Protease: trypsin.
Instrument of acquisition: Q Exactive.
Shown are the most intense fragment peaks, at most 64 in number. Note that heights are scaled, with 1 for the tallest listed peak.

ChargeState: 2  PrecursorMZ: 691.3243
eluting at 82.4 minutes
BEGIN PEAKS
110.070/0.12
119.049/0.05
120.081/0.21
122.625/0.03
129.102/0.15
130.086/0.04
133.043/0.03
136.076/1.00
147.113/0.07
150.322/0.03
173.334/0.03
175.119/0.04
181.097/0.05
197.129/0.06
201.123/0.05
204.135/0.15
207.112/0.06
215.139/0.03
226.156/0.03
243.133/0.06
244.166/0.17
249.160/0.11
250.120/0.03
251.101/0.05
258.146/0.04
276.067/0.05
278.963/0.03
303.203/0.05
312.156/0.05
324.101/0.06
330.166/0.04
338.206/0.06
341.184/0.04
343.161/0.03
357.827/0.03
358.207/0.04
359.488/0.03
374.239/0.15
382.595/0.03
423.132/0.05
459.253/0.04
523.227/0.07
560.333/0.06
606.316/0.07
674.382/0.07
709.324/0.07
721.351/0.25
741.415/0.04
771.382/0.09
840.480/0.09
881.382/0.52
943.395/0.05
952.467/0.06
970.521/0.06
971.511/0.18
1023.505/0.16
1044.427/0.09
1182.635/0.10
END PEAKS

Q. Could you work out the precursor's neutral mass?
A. 1380.634 Da, which is the difference m/z − 1.00728 multiplied by 2.

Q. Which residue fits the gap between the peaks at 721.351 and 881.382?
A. Measured gap 160.031 versus residue mass 160.031: a match to cysteine (C) with carbamidomethylation.

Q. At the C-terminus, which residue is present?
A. The residue is lysine (K).

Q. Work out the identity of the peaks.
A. imm F = 120.081; y1-H2O = 129.102; y1-NH3 = 130.086; imm C(cam) = 133.043; imm Y = 136.076; y1 = 147.113; a2 = 197.129; b2-H2O = 207.112; y2-H2O = 226.156; y2 = 244.166; int. YC(+57.02) = 324.101; b3 = 338.206; y3-NH3 = 341.184; y3 = 358.207; int. C(+57.02)DF = 423.132; y4 = 459.253; y5 = 606.316; y6 = 721.351; y7 = 881.382; y8 = 1044.427

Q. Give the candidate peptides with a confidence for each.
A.
1) (-17.03)-QLIYC(+57.02)DFTNPK	high, 99%
Probable second peptide in the scan: LESVLNDYIADYNSVAVGK/3 at m/z 690.68, with y2 = 204.135; b2 = 243.133; y3 = 303.203; b3 = 330.166; y4 = 374.239; y7 = 674.382; b7 = 771.382; y9 = 952.467; y10 = 1023.505